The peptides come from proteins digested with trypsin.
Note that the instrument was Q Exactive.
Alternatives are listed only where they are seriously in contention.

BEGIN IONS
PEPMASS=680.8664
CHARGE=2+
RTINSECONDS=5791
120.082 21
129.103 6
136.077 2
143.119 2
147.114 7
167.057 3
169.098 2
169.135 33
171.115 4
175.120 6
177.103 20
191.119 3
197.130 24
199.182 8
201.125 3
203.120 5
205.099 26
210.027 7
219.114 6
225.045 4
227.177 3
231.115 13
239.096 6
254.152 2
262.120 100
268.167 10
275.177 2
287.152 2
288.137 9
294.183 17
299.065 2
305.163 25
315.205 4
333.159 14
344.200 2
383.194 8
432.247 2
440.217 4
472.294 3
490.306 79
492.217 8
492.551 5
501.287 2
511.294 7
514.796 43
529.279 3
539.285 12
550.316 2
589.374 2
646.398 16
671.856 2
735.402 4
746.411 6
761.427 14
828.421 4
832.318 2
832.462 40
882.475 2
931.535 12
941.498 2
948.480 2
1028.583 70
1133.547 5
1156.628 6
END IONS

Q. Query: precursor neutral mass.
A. Subtract 1.00728 from the m/z and multiply the result by 2: 1359.718 Da.

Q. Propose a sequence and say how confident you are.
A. GFGAPVADGVPVFK (firm, 99%)

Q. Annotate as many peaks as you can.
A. [(147.11, "y1 +K"), (294.18, "y2 +F"), (490.31, "y4 +PV"), (589.37, "y5 +V"), (646.40, "y6 +G"), (761.43, "y7 +D"), (832.46, "y8 +A"), (931.54, "y9 +V"), (1028.58, "y10 +P"), (514.80, "y10++"), (550.32, "y11++ +A"), (205.10, "b2 +GF"), (262.12, "b3 +G"), (333.16, "b4 +A"), (529.28, "b6 +PV"), (129.10, "y1-H2O"), (472.29, "y4-H2O"), (177.10, "a2"), (305.16, "a4"), (501.29, "a6"), (143.12, "int VA-CO"), (169.10, "int AP"), (169.14, "int PV-CO"), (171.12, "int VA"), (197.13, "int PV"), (254.15, "int GVP"), (268.17, "int APV"), (344.20, "int PVF"), (383.19, "int PVAD"), (440.22, "int PVADG"), (539.29, "int PVADGV"), (120.08, "Imm-F")]

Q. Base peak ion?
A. The signal at m/z 262.120 is annotated b3: the first 3 residues (GFG), charge 1+.

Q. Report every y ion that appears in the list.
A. y1, y2, y4, y5, y6, y7, y8, y9, y10 and y11.

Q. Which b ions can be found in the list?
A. b2, b3, b4 and b6.